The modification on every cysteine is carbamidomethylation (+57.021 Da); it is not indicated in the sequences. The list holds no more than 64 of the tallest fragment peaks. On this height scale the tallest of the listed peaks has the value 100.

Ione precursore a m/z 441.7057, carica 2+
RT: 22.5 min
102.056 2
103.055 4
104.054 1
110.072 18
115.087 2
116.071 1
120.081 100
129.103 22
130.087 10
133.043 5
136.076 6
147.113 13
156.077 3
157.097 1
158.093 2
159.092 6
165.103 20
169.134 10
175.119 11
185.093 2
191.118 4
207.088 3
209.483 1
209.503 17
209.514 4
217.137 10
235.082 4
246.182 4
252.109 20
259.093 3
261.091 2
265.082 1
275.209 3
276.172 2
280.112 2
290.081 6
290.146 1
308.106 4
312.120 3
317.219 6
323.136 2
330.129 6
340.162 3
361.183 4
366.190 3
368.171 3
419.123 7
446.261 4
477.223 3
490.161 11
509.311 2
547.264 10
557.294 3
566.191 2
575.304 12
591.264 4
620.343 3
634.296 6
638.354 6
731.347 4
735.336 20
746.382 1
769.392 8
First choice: FCEEAVK, probability 0.99
Elemental formula: C38H59N9O13S | Calculated monoisotopic mass: 881.3953 Da | Error: +1.7 ppm | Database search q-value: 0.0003 | Neutral mass: 881.397 Da | Order not shown by the fragments: none
Fragment ions: immonium E at 102.056, immonium F at 120.081, y1-H2O at 129.103, y1-NH3 at 130.087, immonium C(cam) at 133.043, y1 at 147.113, y2 at 246.182, a2 at 280.112, b2 at 308.106, int(EEA-H2O) at 312.120, y3 at 317.219, int(EEA) at 330.129, y6++ at 368.171, int(CEE) at 419.123, y4 at 446.261, int(CEEA) at 490.161, y5-H2O at 557.294, b4 at 566.191, y5 at 575.304, y6 at 735.336

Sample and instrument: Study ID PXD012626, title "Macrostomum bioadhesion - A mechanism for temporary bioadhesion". The material is from Macrostomum lignano. Experimental condition: strain: DV1; material: tail tissue; extract: deglycosylated. Protein cleavage by trypsin. Fragmentation: HCD; instrument: Q Exactive.